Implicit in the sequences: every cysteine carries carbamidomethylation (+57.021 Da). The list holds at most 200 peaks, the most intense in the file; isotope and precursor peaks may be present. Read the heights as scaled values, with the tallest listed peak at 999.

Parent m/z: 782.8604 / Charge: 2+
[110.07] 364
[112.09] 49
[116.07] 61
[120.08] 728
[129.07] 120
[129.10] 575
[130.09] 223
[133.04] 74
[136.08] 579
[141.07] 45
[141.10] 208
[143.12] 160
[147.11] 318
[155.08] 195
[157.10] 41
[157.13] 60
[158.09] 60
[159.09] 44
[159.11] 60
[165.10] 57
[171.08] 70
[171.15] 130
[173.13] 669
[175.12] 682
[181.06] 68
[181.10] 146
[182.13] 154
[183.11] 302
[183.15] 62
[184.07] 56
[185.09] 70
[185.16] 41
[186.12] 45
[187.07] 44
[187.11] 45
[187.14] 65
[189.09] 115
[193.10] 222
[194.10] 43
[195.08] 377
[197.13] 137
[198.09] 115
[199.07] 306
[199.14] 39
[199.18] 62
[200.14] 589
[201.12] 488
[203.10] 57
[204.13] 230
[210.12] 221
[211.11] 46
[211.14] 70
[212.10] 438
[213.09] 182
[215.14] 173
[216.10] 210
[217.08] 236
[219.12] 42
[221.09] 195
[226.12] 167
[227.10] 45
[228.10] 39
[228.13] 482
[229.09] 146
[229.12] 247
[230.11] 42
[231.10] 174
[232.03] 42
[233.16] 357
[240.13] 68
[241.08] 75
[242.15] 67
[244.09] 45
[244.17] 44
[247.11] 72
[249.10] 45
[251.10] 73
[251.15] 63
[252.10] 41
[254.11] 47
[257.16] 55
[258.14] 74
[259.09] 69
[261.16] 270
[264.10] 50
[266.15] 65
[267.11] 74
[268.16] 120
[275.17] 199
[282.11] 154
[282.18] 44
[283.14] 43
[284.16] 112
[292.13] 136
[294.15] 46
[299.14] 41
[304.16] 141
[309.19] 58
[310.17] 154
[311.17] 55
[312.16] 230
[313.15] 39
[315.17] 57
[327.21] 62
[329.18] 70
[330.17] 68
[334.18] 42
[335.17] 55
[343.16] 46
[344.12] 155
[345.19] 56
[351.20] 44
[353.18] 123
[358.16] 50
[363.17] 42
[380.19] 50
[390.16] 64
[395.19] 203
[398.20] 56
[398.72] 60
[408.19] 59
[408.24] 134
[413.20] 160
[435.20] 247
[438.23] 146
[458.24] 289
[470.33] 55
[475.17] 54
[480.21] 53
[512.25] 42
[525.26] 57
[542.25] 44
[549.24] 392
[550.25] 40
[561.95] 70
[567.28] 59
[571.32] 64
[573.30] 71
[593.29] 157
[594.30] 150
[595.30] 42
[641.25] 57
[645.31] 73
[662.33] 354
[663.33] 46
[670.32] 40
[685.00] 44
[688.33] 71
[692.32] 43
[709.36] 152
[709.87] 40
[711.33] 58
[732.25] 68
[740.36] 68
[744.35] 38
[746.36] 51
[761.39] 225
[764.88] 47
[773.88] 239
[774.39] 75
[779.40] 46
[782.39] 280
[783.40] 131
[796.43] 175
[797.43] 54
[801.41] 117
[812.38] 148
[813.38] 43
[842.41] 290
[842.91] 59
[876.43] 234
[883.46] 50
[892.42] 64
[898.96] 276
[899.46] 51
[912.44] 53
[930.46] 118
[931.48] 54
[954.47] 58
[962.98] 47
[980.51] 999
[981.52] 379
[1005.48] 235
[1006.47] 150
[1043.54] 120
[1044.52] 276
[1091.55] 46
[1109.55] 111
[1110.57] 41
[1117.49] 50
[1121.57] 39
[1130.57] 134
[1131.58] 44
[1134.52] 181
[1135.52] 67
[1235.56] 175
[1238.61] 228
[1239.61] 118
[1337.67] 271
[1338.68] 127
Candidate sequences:
#1 ESLTEEDVLNCQK, 0.99
Elemental formula: C63H105N17O27S | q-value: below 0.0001 | Source protein: Integrator complex subunit 13 (INTS13, Q9NVM9) | Neutral mass: 1563.706 Da | Residues whose order the peaks leave open: E1-S2
Assignments: y1-H2O = 129.10 | y4 = 549.24 | y5 = 662.33 | y1 = 147.11 | b2-H2O = 199.07 | y3 = 435.20 | b2 = 217.08 | y8 = 1005.48 | y7 = 876.43 | b3-H2O = 312.16 | y6 = 761.39 | y1-NH3 = 130.09 | y2 = 275.17 | y9 = 1134.52 | y10 = 1235.56 | b4-H2O = 413.20 | y8 M+1 = 1006.47 | a2 = 189.09 | immonium C(cam) = 133.04 | y2-NH3 = 258.14 | y5-NH3 = 645.31 | b3 = 330.17 | y9 M+1 = 1135.52 | y2-H2O = 257.16 | y9-NH3 = 1117.49 | y5 M+1 = 663.33 | b5-H2O = 542.25 | y4 M+1 = 550.25

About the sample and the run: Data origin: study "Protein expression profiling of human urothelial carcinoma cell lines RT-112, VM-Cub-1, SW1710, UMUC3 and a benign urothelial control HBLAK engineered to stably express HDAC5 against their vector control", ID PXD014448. Sample from Homo sapiens. Enzymatic digestion was performed using trypsin. Acquisition details: instrument Q Exactive, fragmentation HCD.